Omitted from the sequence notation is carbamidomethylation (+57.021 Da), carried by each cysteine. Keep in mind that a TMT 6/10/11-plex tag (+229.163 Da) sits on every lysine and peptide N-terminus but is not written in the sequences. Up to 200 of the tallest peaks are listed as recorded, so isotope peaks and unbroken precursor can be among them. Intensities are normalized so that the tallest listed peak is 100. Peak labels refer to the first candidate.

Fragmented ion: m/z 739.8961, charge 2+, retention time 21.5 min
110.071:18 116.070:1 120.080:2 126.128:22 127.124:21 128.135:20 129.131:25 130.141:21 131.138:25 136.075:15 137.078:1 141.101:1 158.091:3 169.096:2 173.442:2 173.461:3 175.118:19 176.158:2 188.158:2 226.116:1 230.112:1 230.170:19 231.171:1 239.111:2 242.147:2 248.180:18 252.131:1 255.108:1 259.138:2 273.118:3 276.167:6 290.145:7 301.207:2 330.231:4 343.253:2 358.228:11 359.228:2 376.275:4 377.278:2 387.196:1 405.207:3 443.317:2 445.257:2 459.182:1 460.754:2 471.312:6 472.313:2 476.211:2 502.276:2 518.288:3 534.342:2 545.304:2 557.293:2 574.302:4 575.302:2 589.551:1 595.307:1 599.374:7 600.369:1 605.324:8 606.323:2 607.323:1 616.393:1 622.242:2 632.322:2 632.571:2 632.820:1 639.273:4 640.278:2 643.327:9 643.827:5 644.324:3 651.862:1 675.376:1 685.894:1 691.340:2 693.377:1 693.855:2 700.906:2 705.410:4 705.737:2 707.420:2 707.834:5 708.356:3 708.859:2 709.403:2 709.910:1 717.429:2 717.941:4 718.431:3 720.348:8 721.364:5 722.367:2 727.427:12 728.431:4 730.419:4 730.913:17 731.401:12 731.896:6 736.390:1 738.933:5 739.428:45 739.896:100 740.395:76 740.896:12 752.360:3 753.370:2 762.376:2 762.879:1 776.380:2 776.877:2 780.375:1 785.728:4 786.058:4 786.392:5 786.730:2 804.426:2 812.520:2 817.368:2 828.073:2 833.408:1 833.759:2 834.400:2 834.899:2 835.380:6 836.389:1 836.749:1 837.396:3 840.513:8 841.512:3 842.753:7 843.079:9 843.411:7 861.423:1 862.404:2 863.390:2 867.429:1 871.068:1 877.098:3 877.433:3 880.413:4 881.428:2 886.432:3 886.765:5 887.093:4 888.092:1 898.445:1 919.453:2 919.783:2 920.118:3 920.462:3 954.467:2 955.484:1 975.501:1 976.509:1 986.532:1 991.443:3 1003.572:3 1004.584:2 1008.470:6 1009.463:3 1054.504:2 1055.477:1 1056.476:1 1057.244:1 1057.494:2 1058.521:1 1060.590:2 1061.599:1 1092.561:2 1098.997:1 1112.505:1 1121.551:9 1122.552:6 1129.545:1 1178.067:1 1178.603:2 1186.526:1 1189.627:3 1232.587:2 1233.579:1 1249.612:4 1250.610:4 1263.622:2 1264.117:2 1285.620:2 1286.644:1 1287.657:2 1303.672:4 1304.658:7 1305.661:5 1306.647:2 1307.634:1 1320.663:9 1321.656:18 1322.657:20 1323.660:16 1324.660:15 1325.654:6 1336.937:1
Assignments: y1 +R 175.12, y2 +D 290.15, y4 +GE 476.21, y5 +Y 639.27, y6 +L 752.36, y7 +Q 880.41, y8 +Q 1008.47, y9 +L 1121.55, b1 +Q 358.23, b2 +L 471.31, b3 +Q 599.37, b4 +Q 727.43, b5 +L 840.51, b6 +Y 1003.57, b7 +G 1060.59, b8 +E 1189.63, b9 +D 1304.66, y1-NH3 158.09, y2-NH3 273.12, y4-NH3 459.18, y5-NH3 622.24, y7-H2O 862.40, y7-NH3 863.39, y8-NH3 991.44, b9-H2O 1286.64, a1 330.23, a2 443.32, a5 812.52, prec++ 739.90, immonium Y 136.08, cleaved tag 230.17, reporter ion 126.13, reporter ion 127.12, reporter ion 128.14, reporter ion 129.13, reporter ion 130.14, reporter ion 131.14, immonium Y isotope 137.08, cleaved tag isotope 231.17, b1 isotope 359.23, b2 isotope 472.31, y5 isotope 640.28, b4 isotope 728.43, prec++ isotope 740.40, prec++ 2nd isotope 740.90, y6 isotope 753.37, b5 isotope 841.51, b6 isotope 1004.58, b7 isotope 1061.60, y9 isotope 1122.55, b9-H2O isotope 1287.66, b9 isotope 1305.66
Sequence: QLQQLYGEDR (confident)
Mods: only the fixed ones; Precursor mass error: +3.3 ppm; Measured neutral mass: 1477.778 Da; Stretches of unproven order: none

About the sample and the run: Organism of origin: Arabidopsis thaliana. The peptides result from digestion with trypsin. Instrument used: Q Exactive. Fragmentation used: HCD.